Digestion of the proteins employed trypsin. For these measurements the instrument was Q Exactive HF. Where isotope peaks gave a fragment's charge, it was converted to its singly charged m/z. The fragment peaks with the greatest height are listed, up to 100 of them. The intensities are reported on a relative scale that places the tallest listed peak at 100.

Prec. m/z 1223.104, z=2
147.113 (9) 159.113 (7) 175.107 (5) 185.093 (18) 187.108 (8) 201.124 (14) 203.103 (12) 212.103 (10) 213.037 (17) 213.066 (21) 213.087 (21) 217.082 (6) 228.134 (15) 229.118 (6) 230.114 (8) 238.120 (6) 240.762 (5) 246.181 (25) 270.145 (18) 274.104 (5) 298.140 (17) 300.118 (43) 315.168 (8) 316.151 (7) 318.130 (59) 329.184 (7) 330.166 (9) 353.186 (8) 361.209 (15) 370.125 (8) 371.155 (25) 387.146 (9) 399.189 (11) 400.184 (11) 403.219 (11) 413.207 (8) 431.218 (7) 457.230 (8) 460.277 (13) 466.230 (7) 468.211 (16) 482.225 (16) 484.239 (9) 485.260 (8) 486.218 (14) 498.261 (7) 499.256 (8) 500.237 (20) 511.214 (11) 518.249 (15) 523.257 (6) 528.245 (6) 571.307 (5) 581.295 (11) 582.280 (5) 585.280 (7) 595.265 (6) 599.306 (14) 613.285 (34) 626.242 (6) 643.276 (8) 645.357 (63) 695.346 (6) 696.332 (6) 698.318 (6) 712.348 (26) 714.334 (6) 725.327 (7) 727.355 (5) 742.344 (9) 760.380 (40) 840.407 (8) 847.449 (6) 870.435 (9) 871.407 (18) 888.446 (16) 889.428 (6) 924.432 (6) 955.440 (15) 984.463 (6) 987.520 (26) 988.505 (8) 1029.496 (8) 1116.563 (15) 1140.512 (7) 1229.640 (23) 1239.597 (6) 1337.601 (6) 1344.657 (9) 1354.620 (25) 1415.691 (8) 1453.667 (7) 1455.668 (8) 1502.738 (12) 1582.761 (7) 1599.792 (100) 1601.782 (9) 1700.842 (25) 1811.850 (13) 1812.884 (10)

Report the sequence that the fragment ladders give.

Given a precursor m/z of 1223.104 and a charge of 2+, the neutral mass equals 2444.193 Da.

The y-ion series, read from the C-terminus, with a start of 19.018 (water plus a proton):
y1 147.113: +128.095 = K
y2 246.181: +99.068 = V
y3 361.209: +115.028 = D
y4 460.277: +99.068 = V
y6 645.357: +185.080 = a gap, perhaps A + N, or G + Q
y7 760.380: +115.023 = D
y8 888.446: +128.066 = Q
y9 987.520: +99.074 = V
y10 1116.563: +129.043 = E
y11 1229.640: +113.077 = L/I
y12 1344.657: +115.017 = D
y13 1415.691: +71.034 = A
y14 1502.738: +87.047 = S
y15 1599.792: +97.054 = P
y16 1700.842: +101.050 = T
Mass difference, last y ion to MH+: 744.36 = an unassigned stretch

b-ion series, N-terminus onward, starting at 1.007 (a proton):
b2 203.103: +202.096 = a gap, perhaps A + M, or C + V, or T + T
b3 318.130: +115.027 = D
b4 431.218: +113.088 = L/I
b5 518.249: +87.031 = S

Between the cleavages of b 518.249 and y 1700.842, by the precursor mass: 227.12 = a gap, perhaps L/I + N, or Q + V

From these steps alone: [202.096]DLS[227.12]TPSADLEVQD[185.080]VDVK. Mass does not tell L from I, so L stands for either.

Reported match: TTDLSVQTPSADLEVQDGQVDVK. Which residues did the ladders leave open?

Gap 202.096 -> TT (202.095)
Gap 227.12 -> VQ (227.127)
Gap 185.080 -> GQ (185.080)
The peptide's calculated mass is 2444.192 Da.

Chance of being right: 99%
Ion assignments: 1599.792 -> y15, 645.357 -> y6, 318.130 -> b3, 300.118 -> b3-H2O, 760.380 -> y7, 613.285 -> internal PSADLE, 987.520 -> y9, 246.181 -> y2, 371.155 -> internal PSAD, 1700.842 -> y16, 1229.640 -> y11, 500.237 -> b5-H2O, 871.407 -> y8-NH3, 185.093 -> b2-H2O, 298.140 -> internal DLS-H2O, 888.446 -> y8, 518.249 -> b5, 361.209 -> y3, 228.134 -> internal VQ, 1116.563 -> y10, 599.306 -> b6-H2O, 201.124 -> internal LS, 460.277 -> y4, 1811.850 -> y17-NH3, 203.103 -> b2, 1502.738 -> y14, 400.184 -> internal VQDG, 403.219 -> a4, 212.103 -> internal QT-H2O, 870.435 -> y8-H2O, 330.166 -> internal TDL, 484.239 -> internal PSADL, 147.113 -> y1, 1344.657 -> y12, 457.230 -> internal DLEV, 230.114 -> internal QT, 187.108 -> internal SV, 315.168 -> internal SVQ, 413.207 -> b4-H2O, 1415.691 -> y13, 1582.761 -> y15-NH3, 316.151 -> internal DLS, 329.184 -> internal VQT, 431.218 -> b4, 159.113 -> internal SV-CO, 229.118 -> internal DL, 217.082 -> internal TD, 571.307 -> y5-NH3, 274.104 -> internal SAD, 175.107 -> a2, 727.355 -> b7-H2O